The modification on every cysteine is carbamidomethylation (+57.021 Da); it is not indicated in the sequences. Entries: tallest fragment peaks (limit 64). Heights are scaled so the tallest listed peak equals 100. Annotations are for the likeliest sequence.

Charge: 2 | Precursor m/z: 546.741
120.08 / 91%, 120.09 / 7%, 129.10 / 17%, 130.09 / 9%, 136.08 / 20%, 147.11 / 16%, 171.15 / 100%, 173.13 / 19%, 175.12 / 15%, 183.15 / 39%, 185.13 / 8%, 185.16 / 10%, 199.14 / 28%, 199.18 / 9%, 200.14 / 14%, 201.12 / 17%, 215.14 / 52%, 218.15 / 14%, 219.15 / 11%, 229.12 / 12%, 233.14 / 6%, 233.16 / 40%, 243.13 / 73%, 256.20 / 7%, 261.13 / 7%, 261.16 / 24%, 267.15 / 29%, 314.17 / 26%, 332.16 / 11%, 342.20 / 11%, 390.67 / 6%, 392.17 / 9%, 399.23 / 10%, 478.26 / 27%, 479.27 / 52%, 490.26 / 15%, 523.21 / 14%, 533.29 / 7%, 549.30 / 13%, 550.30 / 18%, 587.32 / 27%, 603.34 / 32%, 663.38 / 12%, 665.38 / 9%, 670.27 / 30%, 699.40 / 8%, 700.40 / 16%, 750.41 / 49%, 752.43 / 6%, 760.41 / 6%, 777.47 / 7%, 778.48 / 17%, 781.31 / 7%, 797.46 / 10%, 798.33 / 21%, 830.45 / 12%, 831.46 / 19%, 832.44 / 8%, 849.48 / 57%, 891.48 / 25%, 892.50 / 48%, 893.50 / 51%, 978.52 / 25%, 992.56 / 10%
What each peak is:
- y1, 175.12
- y3, 392.17
- y4, 523.21
- y5, 670.27
- y6, 798.33
- y6-NH3, 781.31
- a2, 267.15
- imm(F), 120.08
Peptide call: FFQFMGCR
Conf.: 99%
Mods: only the fixed ones; Formula: C50H69N13O11S2; Cleavages seen: 5 of 7; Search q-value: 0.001; From protein: RNA-directed RNA polymerase (rrf-1, G5ECM1); Position in protein: 1429-1436; Protein's organism: Caenorhabditis elegans; Neutral mass: 1091.467 Da; Residues the ladder does not order: G6-C7

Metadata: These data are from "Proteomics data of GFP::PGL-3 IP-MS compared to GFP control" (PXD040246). The analysed material came from Caenorhabditis elegans. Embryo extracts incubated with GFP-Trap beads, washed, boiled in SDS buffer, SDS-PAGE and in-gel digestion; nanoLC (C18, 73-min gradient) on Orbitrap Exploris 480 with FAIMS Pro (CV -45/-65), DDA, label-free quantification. Recorded for this sample: material: embryos; treatment: heat stress (26 °C); extract: GFP-Trap immunoprecipitation. The sample was digested using trypsin. Mass spectrometer: Orbitrap Exploris 480. Fragmentation method: HCD.